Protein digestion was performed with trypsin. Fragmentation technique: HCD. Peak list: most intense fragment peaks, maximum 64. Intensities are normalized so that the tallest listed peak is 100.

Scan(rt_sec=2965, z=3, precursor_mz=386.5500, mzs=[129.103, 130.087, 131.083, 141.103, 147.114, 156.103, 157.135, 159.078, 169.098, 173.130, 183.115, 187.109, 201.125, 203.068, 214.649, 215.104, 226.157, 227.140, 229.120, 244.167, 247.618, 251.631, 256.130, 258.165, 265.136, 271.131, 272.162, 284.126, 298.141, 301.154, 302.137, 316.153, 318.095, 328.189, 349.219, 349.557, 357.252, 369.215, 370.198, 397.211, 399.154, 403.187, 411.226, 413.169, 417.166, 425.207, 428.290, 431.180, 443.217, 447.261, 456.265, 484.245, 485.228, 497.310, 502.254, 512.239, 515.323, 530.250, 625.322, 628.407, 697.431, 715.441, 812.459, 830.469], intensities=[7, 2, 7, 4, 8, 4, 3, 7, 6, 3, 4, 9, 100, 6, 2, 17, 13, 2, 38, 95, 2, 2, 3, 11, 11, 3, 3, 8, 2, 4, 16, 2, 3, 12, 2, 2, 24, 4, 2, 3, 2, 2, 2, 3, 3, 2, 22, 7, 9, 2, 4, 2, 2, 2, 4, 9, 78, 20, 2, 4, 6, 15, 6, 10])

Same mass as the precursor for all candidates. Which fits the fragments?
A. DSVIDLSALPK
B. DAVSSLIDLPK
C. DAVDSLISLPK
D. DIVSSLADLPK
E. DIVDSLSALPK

E fits best.

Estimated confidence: 0.90
Peak labels:
ion	m/z
y1	147.114
y2	244.167
y3	357.252
y4	428.290
y4++	214.649
y5	515.323
y5++	258.165
y6	628.407
y7	715.441
y8	830.469
b2	229.120
b3	328.189
b4	443.217
b5	530.250
y1-H2O	129.103
y1-NH3	130.087
y2-H2O	226.157
y2-NH3	227.140
y5-H2O	497.310
y7-H2O	697.431
y7-H2O++	349.219
y8-H2O	812.459
y9-H2O++	456.265
b4-H2O	425.207
b5-H2O	512.239
b6-H2O	625.322
a2	201.125
a5	502.254
SA-CO internal	131.083
SA internal	159.078
VD-CO internal	187.109
DS internal	203.068
VD internal	215.104
LSA internal	272.162
VDS-H2O internal	284.126
DSL-H2O internal	298.141
VDS internal	302.137
DSL internal	316.153
SALP internal	369.215
DSLS internal	403.187